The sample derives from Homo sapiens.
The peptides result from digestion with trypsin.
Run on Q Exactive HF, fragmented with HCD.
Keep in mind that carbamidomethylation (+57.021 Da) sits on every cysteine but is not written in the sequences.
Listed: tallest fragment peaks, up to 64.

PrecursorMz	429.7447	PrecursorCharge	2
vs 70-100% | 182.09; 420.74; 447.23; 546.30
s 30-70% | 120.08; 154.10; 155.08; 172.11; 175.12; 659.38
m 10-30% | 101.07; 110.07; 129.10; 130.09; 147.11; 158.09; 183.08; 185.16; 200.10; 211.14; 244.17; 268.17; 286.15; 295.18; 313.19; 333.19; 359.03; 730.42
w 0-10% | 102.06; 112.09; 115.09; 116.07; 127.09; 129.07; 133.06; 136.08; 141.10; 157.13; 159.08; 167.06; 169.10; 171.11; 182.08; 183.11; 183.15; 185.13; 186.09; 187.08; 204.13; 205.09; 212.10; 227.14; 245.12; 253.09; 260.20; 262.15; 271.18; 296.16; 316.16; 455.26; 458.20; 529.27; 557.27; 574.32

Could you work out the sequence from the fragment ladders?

The precursor ion (m/z 429.7447, charge 2+) has a neutral mass of 857.475 Da.

y ions: C-terminus first, starting mass water plus a proton (19.018):
y1 175.12: +156.10 = R
y2 262.15: +87.03 = S
y3 333.19: +71.04 = A
y4 447.23: +114.04 = N
y5 546.30: +99.07 = V
y6 659.38: +113.08 = L/I
y7 730.42: +71.04 = A
Delta mass, final y ion to intact peptide (MH+): 128.06 = Q

From a start of one proton (1.007), the b ions read from the N-terminal end:
b2 200.10: +199.09 = a gap (could be A + Q, in either order)
b3 313.19: +113.09 = L/I

Peptide: QAIVNASR | calculated mass: 857.472 Da. Telling L from I takes more than these masses.

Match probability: 99%
Peak identities:
y4	447.23
y5	546.30
precursor-H2O(2+)	420.74
b2-H2O	182.09
y6	659.38
y1	175.12
a2	172.11
y3	333.19
b2	200.10
a1	101.07
y7	730.42
b3-H2O	295.18
y1-NH3	158.09
b2-NH3	183.08
b3	313.19
b3-NH3	296.16
y2-NH3	245.12
y2	262.15
y5-NH3	529.27
immonium R-NH3	112.09
AI internal	185.13
AI-CO internal	157.13
AS internal	159.08
NA internal	186.09
y3-NH3	316.16